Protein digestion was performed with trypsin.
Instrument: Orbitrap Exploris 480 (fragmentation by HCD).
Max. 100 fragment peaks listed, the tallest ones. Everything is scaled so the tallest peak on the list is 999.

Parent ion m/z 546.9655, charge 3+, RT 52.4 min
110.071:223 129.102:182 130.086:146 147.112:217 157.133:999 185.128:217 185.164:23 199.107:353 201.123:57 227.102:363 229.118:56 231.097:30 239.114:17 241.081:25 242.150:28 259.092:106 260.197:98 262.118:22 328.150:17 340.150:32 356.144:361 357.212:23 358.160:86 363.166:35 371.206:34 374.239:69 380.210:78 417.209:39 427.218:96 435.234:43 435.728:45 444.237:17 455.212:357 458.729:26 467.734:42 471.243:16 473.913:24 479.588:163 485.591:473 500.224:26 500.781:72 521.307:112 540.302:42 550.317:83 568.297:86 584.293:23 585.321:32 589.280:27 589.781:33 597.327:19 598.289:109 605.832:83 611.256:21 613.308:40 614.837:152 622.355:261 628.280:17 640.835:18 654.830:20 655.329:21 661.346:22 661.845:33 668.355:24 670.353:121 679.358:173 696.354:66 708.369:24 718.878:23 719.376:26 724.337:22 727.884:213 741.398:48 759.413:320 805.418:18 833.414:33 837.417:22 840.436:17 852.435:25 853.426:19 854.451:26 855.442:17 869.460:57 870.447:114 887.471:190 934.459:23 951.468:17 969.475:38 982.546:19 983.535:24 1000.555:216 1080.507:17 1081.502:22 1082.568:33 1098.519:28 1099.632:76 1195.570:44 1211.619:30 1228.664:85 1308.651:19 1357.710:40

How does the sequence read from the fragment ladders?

The 3+ precursor at m/z 546.9655 corresponds to a neutral mass of 1637.875 Da.

y series, C-terminal residue first, counted from water plus a proton (19.018):
y1 147.112: +128.094 = K
y2 260.197: +113.085 = L/I
y3 374.239: +114.042 = N
y4 521.307: +147.068 = F
y5 622.355: +101.048 = T
y6 759.413: +137.058 = H
y7 887.471: +128.058 = Q
y8 1000.555: +113.084 = L/I
y9 1099.632: +99.077 = V
y10 1228.664: +129.032 = E
y11 1357.710: +129.046 = E
From: last y ion; to: whole peptide (MH+); difference: 281.17 = residues left unassigned

Result: <281.17>EEVLQHTFNLK, incomplete where a mass is shown. Read L as L or I.

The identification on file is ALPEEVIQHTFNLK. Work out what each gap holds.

ALP accounts for the 281.17 gap (calc. 281.174).
Calculated mass 1637.878 Da; observed 1637.875 Da.

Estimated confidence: very high
Peak labels: 110.071 [immonium H], 129.102 [y1-H2O], 130.086 [y1-NH3], 147.112 [y1], 157.133 [a2], 185.128 [b2], 199.107 [PE-CO internal], 201.123 [EV-CO internal], 227.102 [PE internal], 229.118 [EV internal], 231.097 [EE-CO internal], 239.114 [HT internal], 241.081 [EE-H2O internal], 242.150 [IQ internal], 259.092 [EE internal], 260.197 [y2], 262.118 [FN internal], 340.150 [EEV-H2O internal], 356.144 [PEE internal], 357.212 [y3-NH3], 358.160 [EEV internal], 363.166 [TFN internal], 371.206 [y6-H2O^2], 374.239 [y3], 380.210 [y6^2], 435.234 [y7-H2O^2], 435.728 [y7-NH3^2], 444.237 [y7^2], 455.212 [PEEV internal], 471.243 [EEVI internal], 485.591 [y12^3], 500.224 [HTFN internal], 500.781 [y8^2], 521.307 [y4], 550.317 [y9^2], 568.297 [PEEVI internal], 605.832 [y10-H2O^2], 614.837 [y10^2], 622.355 [y5], 670.353 [y11-H2O^2], 679.358 [y11^2], 696.354 [PEEVIQ internal], 718.878 [y12-H2O^2], 719.376 [y12-NH3^2], 727.884 [y12^2], 741.398 [y6-H2O], 759.413 [y6], 869.460 [y7-H2O], 870.447 [y7-NH3], 887.471 [y7], 982.546 [y8-H2O], 983.535 [y8-NH3], 1000.555 [y8], 1099.632 [y9], 1228.664 [y10], 1357.710 [y11]